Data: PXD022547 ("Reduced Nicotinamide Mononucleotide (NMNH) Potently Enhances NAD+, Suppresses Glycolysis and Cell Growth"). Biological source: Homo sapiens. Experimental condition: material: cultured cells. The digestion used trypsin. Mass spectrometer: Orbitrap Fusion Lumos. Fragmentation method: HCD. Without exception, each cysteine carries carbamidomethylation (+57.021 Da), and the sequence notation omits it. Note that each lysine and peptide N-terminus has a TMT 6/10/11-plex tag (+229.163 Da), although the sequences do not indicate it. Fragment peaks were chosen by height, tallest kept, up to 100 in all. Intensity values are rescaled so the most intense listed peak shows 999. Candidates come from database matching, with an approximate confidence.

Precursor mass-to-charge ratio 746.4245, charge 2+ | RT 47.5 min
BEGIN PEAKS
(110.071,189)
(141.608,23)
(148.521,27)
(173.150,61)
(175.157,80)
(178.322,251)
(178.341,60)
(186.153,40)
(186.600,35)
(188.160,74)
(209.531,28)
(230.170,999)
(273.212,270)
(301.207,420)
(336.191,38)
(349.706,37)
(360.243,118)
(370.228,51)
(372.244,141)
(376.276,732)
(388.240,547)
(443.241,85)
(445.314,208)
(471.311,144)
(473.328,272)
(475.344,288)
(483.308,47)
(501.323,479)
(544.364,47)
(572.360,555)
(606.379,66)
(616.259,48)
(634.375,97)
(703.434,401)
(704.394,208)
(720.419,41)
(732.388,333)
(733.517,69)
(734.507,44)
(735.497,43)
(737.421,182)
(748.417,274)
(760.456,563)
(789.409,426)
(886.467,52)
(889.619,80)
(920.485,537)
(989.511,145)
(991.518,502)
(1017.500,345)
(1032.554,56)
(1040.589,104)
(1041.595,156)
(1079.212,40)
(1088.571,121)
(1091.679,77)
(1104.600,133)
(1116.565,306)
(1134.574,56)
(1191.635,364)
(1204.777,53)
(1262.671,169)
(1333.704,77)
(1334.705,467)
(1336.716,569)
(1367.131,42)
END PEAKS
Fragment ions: 376.276 (y1); 475.344 (y2); 606.379 (y3); 703.434 (y4); 760.456 (y5); 920.485 (y6); 991.518 (y7); 1104.600 (y8); 1191.635 (y9); 301.207 (b1); 388.240 (b2); 501.323 (b3); 572.360 (b4); 732.388 (b5); 789.409 (b6); 886.467 (b7); 1017.500 (b8); 1116.565 (b9); 370.228 (b2-H2O); 483.308 (b3-H2O); 273.212 (a1); 360.243 (a2); 473.328 (a3); 544.364 (a4); 704.394 (a5); 989.511 (a8); 1088.571 (a9); 737.421 (precursor-H2O^2+); 230.170 (whole tag)
Best hit: ASLACGPMVK
Posterior probability: 0.99
Also possible: none
PTMs: only the fixed ones; Monoisotopic mass: 1490.8355 Da; Error: -0.7 ppm; Protein match: Cytoplasmic dynein 1 heavy chain 1 (DYNC1H1, Q14204)
Looks chimeric with: AAVYNHFISDGVKK (3+), giving 372.244 (b2); 471.311 (b3); 634.375 (b4); 748.417 (b5); 889.619 (y4); 1091.679 (y6)